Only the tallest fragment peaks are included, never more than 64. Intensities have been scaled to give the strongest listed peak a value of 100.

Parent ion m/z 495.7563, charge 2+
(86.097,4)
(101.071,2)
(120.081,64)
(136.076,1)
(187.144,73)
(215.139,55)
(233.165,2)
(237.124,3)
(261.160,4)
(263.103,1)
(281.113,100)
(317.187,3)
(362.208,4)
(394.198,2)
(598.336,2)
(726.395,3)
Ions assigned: nothing assigned
Assignment: unassigned
Precursor neutral mass: 989.498 Da

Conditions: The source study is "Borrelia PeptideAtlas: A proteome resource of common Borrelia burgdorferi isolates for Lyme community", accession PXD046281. Species of origin: Borreliella burgdorferi. Sample conditions: run type: fraction series; strain: B31-5A4; extract: total proteome, high pH reversed-phase fractionation; fraction: fraction 7.